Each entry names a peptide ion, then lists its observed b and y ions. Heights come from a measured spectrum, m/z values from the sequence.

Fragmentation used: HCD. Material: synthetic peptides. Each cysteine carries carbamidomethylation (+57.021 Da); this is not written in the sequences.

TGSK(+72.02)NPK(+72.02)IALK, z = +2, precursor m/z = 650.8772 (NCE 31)
x:147.113 | intensity:37 | assignment:y_1
x:159.076 | intensity:22 | assignment:b_2
x:246.108 | intensity:8 | assignment:b_3
x:260.197 | intensity:17 | assignment:y_2
x:331.234 | intensity:42 | assignment:y_3
x:371.247 | intensity:3 | assignment:y_6^2+
x:428.269 | intensity:2 | assignment:y_7^2+
x:429.222 | intensity:10 | assignment:b_7^2+
x:444.318 | intensity:14 | assignment:y_4
x:446.225 | intensity:11 | assignment:b_4
x:485.764 | intensity:1 | assignment:b_8^2+
x:521.282 | intensity:1 | assignment:b_9^2+
x:528.327 | intensity:5 | assignment:y_8^2+
x:560.267 | intensity:15 | assignment:b_5
x:571.843 | intensity:2 | assignment:y_9^2+
x:600.353 | intensity:1 | assignment:y_10^2+
x:644.434 | intensity:7 | assignment:y_5
x:657.320 | intensity:3 | assignment:b_6
x:741.487 | intensity:100 | assignment:y_6
x:855.530 | intensity:50 | assignment:y_7
x:857.436 | intensity:3 | assignment:b_7
x:970.520 | intensity:4 | assignment:b_8
x:1041.557 | intensity:1 | assignment:b_9
x:1055.646 | intensity:10 | assignment:y_8
x:1142.678 | intensity:6 | assignment:y_9
x:1154.642 | intensity:1 | assignment:b_10
x:1199.699 | intensity:2 | assignment:y_10

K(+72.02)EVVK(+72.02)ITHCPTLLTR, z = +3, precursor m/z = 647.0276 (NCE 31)
x:175.119 | intensity:39 | assignment:y_1
x:215.121 | intensity:1 | assignment:b_3^2+
x:330.166 | intensity:100 | assignment:b_2
x:350.721 | intensity:3 | assignment:y_6^2+
x:389.251 | intensity:3 | assignment:y_3
x:429.234 | intensity:71 | assignment:b_3
x:430.737 | intensity:5 | assignment:y_7^2+
x:499.266 | intensity:1 | assignment:y_8^2+
x:502.335 | intensity:3 | assignment:y_4
x:528.303 | intensity:17 | assignment:b_4
x:540.308 | intensity:4 | assignment:b_8^2+
x:700.435 | intensity:92 | assignment:y_6
x:719.374 | intensity:1 | assignment:b_11^2+
x:755.924 | intensity:1 | assignment:y_12^2+
x:841.503 | intensity:1 | assignment:b_6
x:860.466 | intensity:1 | assignment:y_7
x:1079.609 | intensity:3 | assignment:b_8
x:1098.572 | intensity:1 | assignment:y_9

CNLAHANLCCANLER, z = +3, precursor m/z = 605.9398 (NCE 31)
x:175.119 | intensity:100 | assignment:y_1
x:209.126 | intensity:1 | assignment:y_3^2+
x:266.148 | intensity:7 | assignment:y_4^2+
x:275.081 | intensity:17 | assignment:b_2
x:298.634 | intensity:3 | assignment:b_5^2+
x:301.666 | intensity:2 | assignment:y_5^2+
x:304.162 | intensity:10 | assignment:y_2
x:334.153 | intensity:6 | assignment:b_6^2+
x:381.682 | intensity:13 | assignment:y_6^2+
x:391.174 | intensity:12 | assignment:b_7^2+
x:417.246 | intensity:9 | assignment:y_3
x:447.716 | intensity:6 | assignment:b_8^2+
x:461.697 | intensity:3 | assignment:y_7^2+
x:531.289 | intensity:47 | assignment:y_4
x:575.261 | intensity:14 | assignment:y_9^2+
x:596.261 | intensity:18 | assignment:b_5
x:602.326 | intensity:22 | assignment:y_5
x:667.298 | intensity:6 | assignment:b_6
x:679.309 | intensity:18 | assignment:y_11^2+
x:762.356 | intensity:47 | assignment:y_6
x:781.341 | intensity:14 | assignment:b_7
x:894.425 | intensity:23 | assignment:b_8
x:922.387 | intensity:18 | assignment:y_7
x:1035.471 | intensity:10 | assignment:y_8
x:1054.456 | intensity:2 | assignment:b_9
x:1214.486 | intensity:5 | assignment:b_10
x:1220.551 | intensity:2 | assignment:y_10
x:1357.610 | intensity:2 | assignment:y_11

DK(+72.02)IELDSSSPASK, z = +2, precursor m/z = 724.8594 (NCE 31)
x:147.113 | intensity:22 | assignment:y_1
x:234.145 | intensity:15 | assignment:y_2
x:305.182 | intensity:6 | assignment:y_3
x:316.150 | intensity:100 | assignment:b_2
x:332.169 | intensity:3 | assignment:y_7^2+
x:402.235 | intensity:30 | assignment:y_4
x:429.234 | intensity:26 | assignment:b_3
x:446.225 | intensity:1 | assignment:y_9^2+
x:489.267 | intensity:2 | assignment:y_5
x:558.277 | intensity:12 | assignment:b_4
x:567.288 | intensity:3 | assignment:y_11^2+
x:576.299 | intensity:12 | assignment:y_6
x:663.331 | intensity:17 | assignment:y_7
x:667.346 | intensity:7 | assignment:y_12^2+
x:778.358 | intensity:25 | assignment:y_8
x:786.388 | intensity:1 | assignment:b_6
x:873.420 | intensity:2 | assignment:b_7
x:891.442 | intensity:26 | assignment:y_9
x:1020.484 | intensity:46 | assignment:y_10
x:1133.568 | intensity:30 | assignment:y_11

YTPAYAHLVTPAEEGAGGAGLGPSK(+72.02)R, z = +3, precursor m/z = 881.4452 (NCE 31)
x:175.119 | intensity:33 | assignment:y_1
x:265.118 | intensity:17 | assignment:b_2
x:280.164 | intensity:4 | assignment:y_4^2+
x:308.674 | intensity:2 | assignment:y_5^2+
x:375.235 | intensity:3 | assignment:y_2
x:433.208 | intensity:2 | assignment:b_4
x:462.267 | intensity:2 | assignment:y_3
x:559.320 | intensity:33 | assignment:y_4
x:596.271 | intensity:2 | assignment:b_5
x:616.341 | intensity:100 | assignment:y_5
x:643.332 | intensity:1 | assignment:b_12^2+
x:667.309 | intensity:7 | assignment:b_6
x:679.339 | intensity:3 | assignment:y_14^2+
x:707.854 | intensity:5 | assignment:b_13^2+
x:729.425 | intensity:8 | assignment:y_6
x:763.384 | intensity:10 | assignment:y_16^2+
x:772.375 | intensity:6 | assignment:b_14^2+
x:786.447 | intensity:46 | assignment:y_7
x:800.886 | intensity:9 | assignment:b_15^2+
x:804.367 | intensity:1 | assignment:b_7
x:813.908 | intensity:2 | assignment:y_17^2+
x:857.484 | intensity:17 | assignment:y_8
x:864.915 | intensity:6 | assignment:b_17^2+
x:914.505 | intensity:20 | assignment:y_9
x:917.452 | intensity:4 | assignment:b_8
x:928.944 | intensity:3 | assignment:b_19^2+
x:971.527 | intensity:41 | assignment:y_10
x:988.513 | intensity:1 | assignment:y_20^2+
x:1016.520 | intensity:19 | assignment:b_9
x:1042.508 | intensity:3 | assignment:b_22^2+
x:1042.564 | intensity:8 | assignment:y_11
x:1105.564 | intensity:1 | assignment:y_22^2+
x:1117.568 | intensity:13 | assignment:b_10
x:1134.550 | intensity:1 | assignment:b_24^2+
x:1189.609 | intensity:5 | assignment:y_24^2+
x:1228.628 | intensity:7 | assignment:y_13
x:1240.132 | intensity:2 | assignment:y_25^2+
x:1285.658 | intensity:4 | assignment:b_12
x:1357.671 | intensity:1 | assignment:y_14
x:1414.700 | intensity:4 | assignment:b_13
x:1525.760 | intensity:7 | assignment:y_16
x:1543.743 | intensity:1 | assignment:b_14
x:1626.808 | intensity:1 | assignment:y_17
x:1671.801 | intensity:3 | assignment:b_16
x:1856.881 | intensity:1 | assignment:b_19
x:1913.903 | intensity:1 | assignment:b_20

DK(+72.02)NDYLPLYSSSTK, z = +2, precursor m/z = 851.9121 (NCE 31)
x:147.113 | intensity:42 | assignment:y_1
x:316.150 | intensity:45 | assignment:b_2
x:335.193 | intensity:9 | assignment:y_3
x:422.225 | intensity:13 | assignment:y_4
x:430.193 | intensity:21 | assignment:b_3
x:459.714 | intensity:1 | assignment:b_7^2+
x:509.257 | intensity:35 | assignment:y_5
x:545.220 | intensity:22 | assignment:b_4
x:641.304 | intensity:5 | assignment:b_10^2+
x:672.320 | intensity:7 | assignment:y_6
x:708.284 | intensity:9 | assignment:b_5
x:728.336 | intensity:7 | assignment:b_12^2+
x:785.404 | intensity:9 | assignment:y_7
x:821.368 | intensity:25 | assignment:b_6
x:882.457 | intensity:100 | assignment:y_8
x:918.420 | intensity:2 | assignment:b_7
x:995.541 | intensity:41 | assignment:y_9
x:1031.504 | intensity:1 | assignment:b_8
x:1158.604 | intensity:14 | assignment:y_10
x:1273.631 | intensity:17 | assignment:y_11
x:1387.674 | intensity:28 | assignment:y_12
x:1556.712 | intensity:2 | assignment:b_13

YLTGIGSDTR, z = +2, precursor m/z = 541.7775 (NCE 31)
x:175.119 | intensity:100 | assignment:y_1
x:276.167 | intensity:46 | assignment:y_2
x:277.155 | intensity:21 | assignment:b_2
x:353.180 | intensity:11 | assignment:y_7^2+
x:391.194 | intensity:14 | assignment:y_3
x:403.704 | intensity:2 | assignment:y_8^2+
x:435.224 | intensity:5 | assignment:b_4
x:460.246 | intensity:2 | assignment:y_9^2+
x:478.226 | intensity:7 | assignment:y_4
x:535.247 | intensity:41 | assignment:y_5
x:548.308 | intensity:1 | assignment:b_5
x:648.331 | intensity:5 | assignment:y_6
x:692.361 | intensity:10 | assignment:b_7
x:705.353 | intensity:20 | assignment:y_7
x:806.400 | intensity:62 | assignment:y_8
x:807.388 | intensity:18 | assignment:b_8
x:919.484 | intensity:5 | assignment:y_9

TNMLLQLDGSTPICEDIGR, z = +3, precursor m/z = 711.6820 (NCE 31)
x:175.119 | intensity:34 | assignment:y_1
x:216.098 | intensity:50 | assignment:b_2
x:232.140 | intensity:12 | assignment:y_2
x:295.151 | intensity:8 | assignment:y_5^2+
x:345.224 | intensity:26 | assignment:y_3
x:347.138 | intensity:30 | assignment:b_3
x:460.222 | intensity:41 | assignment:b_4
x:480.234 | intensity:62 | assignment:y_8^2+
x:530.758 | intensity:8 | assignment:y_9^2+
x:573.307 | intensity:17 | assignment:b_5
x:589.294 | intensity:23 | assignment:y_5
x:701.365 | intensity:16 | assignment:b_6
x:716.840 | intensity:4 | assignment:y_13^2+
x:749.325 | intensity:74 | assignment:y_6
x:814.449 | intensity:5 | assignment:b_7
x:862.409 | intensity:18 | assignment:y_7
x:929.476 | intensity:7 | assignment:b_8
x:959.461 | intensity:100 | assignment:y_8
x:959.474 | intensity:100 | assignment:y_17^2+
x:986.498 | intensity:3 | assignment:b_9
x:1016.496 | intensity:3 | assignment:y_18^2+
x:1060.509 | intensity:8 | assignment:y_9
x:1073.530 | intensity:1 | assignment:b_10
x:1147.541 | intensity:4 | assignment:y_10
x:1204.563 | intensity:4 | assignment:y_11
x:1319.590 | intensity:7 | assignment:y_12
x:1432.674 | intensity:5 | assignment:y_13
x:1544.745 | intensity:1 | assignment:b_14

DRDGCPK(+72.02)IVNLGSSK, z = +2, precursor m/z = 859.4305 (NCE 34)
x:147.113 | intensity:67 | assignment:y_1
x:234.145 | intensity:73 | assignment:y_2
x:272.135 | intensity:10 | assignment:b_2
x:321.177 | intensity:47 | assignment:y_3
x:378.198 | intensity:100 | assignment:y_4
x:387.162 | intensity:21 | assignment:b_3
x:444.184 | intensity:15 | assignment:b_4
x:491.282 | intensity:58 | assignment:y_5
x:557.827 | intensity:6 | assignment:y_10^2+
x:605.325 | intensity:62 | assignment:y_6
x:699.346 | intensity:14 | assignment:b_12^2+
x:704.394 | intensity:41 | assignment:y_7
x:817.478 | intensity:16 | assignment:y_8
x:1017.594 | intensity:9 | assignment:y_9
x:1114.647 | intensity:21 | assignment:y_10
x:1397.684 | intensity:26 | assignment:b_12

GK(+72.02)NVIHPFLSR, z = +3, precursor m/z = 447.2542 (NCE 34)
x:175.119 | intensity:14 | assignment:y_1
x:258.145 | intensity:12 | assignment:b_2
x:262.151 | intensity:3 | assignment:y_2
x:310.182 | intensity:14 | assignment:y_5^2+
x:372.188 | intensity:6 | assignment:b_3
x:375.235 | intensity:9 | assignment:y_3
x:378.711 | intensity:13 | assignment:y_6^2+
x:435.253 | intensity:2 | assignment:y_7^2+
x:471.256 | intensity:4 | assignment:b_4
x:484.787 | intensity:1 | assignment:y_8^2+
x:522.303 | intensity:16 | assignment:y_4
x:541.809 | intensity:5 | assignment:y_9^2+
x:619.356 | intensity:100 | assignment:y_5
x:756.415 | intensity:29 | assignment:y_6
x:869.499 | intensity:16 | assignment:y_7

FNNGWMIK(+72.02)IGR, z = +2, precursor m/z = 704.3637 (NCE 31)
x:175.119 | intensity:94 | assignment:y_1
x:232.140 | intensity:26 | assignment:y_2
x:262.119 | intensity:43 | assignment:b_2
x:345.224 | intensity:60 | assignment:y_3
x:376.162 | intensity:9 | assignment:b_3
x:433.183 | intensity:8 | assignment:b_4
x:545.341 | intensity:72 | assignment:y_4
x:619.262 | intensity:32 | assignment:b_5
x:658.425 | intensity:100 | assignment:y_5
x:789.465 | intensity:91 | assignment:y_6
x:975.544 | intensity:30 | assignment:y_7
x:1032.566 | intensity:69 | assignment:y_8
x:1063.503 | intensity:1 | assignment:b_8
x:1146.609 | intensity:46 | assignment:y_9

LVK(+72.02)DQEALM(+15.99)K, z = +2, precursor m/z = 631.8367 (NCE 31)
x:147.113 | intensity:65 | assignment:y_1
x:213.160 | intensity:75 | assignment:b_2
x:294.148 | intensity:49 | assignment:y_2
x:304.160 | intensity:7 | assignment:y_5^2+
x:368.189 | intensity:2 | assignment:y_6^2+
x:407.232 | intensity:26 | assignment:y_3
x:413.276 | intensity:48 | assignment:b_3
x:478.269 | intensity:35 | assignment:y_4
x:525.760 | intensity:44 | assignment:y_8^2+
x:528.303 | intensity:5 | assignment:b_4
x:558.784 | intensity:2 | assignment:b_9^2+
x:575.295 | intensity:22 | assignment:y_9^2+
x:607.312 | intensity:15 | assignment:y_5
x:735.371 | intensity:37 | assignment:y_6
x:785.404 | intensity:4 | assignment:b_6
x:850.398 | intensity:77 | assignment:y_7
x:969.525 | intensity:3 | assignment:b_8
x:1050.514 | intensity:100 | assignment:y_8
x:1149.582 | intensity:8 | assignment:y_9

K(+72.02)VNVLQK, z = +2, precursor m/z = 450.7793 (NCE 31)
x:147.113 | intensity:100 | assignment:y_1
x:244.166 | intensity:10 | assignment:y_4^2+
x:257.155 | intensity:25 | assignment:b_4^2+
x:275.171 | intensity:31 | assignment:y_2
x:300.192 | intensity:35 | assignment:b_2
x:388.255 | intensity:22 | assignment:y_3
x:414.235 | intensity:22 | assignment:b_3
x:487.324 | intensity:9 | assignment:y_4
x:513.303 | intensity:32 | assignment:b_4
x:601.367 | intensity:79 | assignment:y_5
x:626.387 | intensity:8 | assignment:b_5
x:700.435 | intensity:45 | assignment:y_6

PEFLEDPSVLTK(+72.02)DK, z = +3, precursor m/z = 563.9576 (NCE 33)
x:147.113 | intensity:25 | assignment:y_1
x:227.103 | intensity:45 | assignment:b_2
x:262.140 | intensity:48 | assignment:y_2
x:338.697 | intensity:4 | assignment:y_5^2+
x:374.171 | intensity:42 | assignment:b_3
x:462.256 | intensity:46 | assignment:y_3
x:480.274 | intensity:7 | assignment:y_8^2+
x:487.255 | intensity:29 | assignment:b_4
x:563.304 | intensity:85 | assignment:y_4
x:616.298 | intensity:28 | assignment:b_5
x:676.388 | intensity:100 | assignment:y_5
x:731.325 | intensity:86 | assignment:b_6
x:775.456 | intensity:34 | assignment:y_6
x:862.488 | intensity:19 | assignment:y_7
x:915.409 | intensity:21 | assignment:b_8